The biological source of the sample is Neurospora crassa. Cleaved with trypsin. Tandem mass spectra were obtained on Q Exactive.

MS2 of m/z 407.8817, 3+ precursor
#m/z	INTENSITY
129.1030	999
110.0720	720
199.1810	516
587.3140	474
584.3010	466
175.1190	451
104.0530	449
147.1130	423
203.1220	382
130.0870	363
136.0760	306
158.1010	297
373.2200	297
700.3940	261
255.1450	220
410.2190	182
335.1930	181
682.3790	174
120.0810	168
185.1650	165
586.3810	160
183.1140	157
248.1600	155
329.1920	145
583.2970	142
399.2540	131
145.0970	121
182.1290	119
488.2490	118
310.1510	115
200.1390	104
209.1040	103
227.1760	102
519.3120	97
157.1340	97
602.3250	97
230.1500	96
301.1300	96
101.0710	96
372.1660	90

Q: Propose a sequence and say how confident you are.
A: MVTAHYAISTK (almost certain, 99%)

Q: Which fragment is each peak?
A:
mz,ion
147.1130,y1
248.1600,y2
335.1930,y3
519.3120,y5
682.3790,y6
410.2190,y7^2
129.1030,y1-18
130.0870,y1-17
230.1500,y2-18
203.1220,a2
310.1510,int TAH
372.1660,int AHY
104.0530,immonium M
110.0720,immonium H
136.0760,immonium Y

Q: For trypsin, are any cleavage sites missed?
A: No.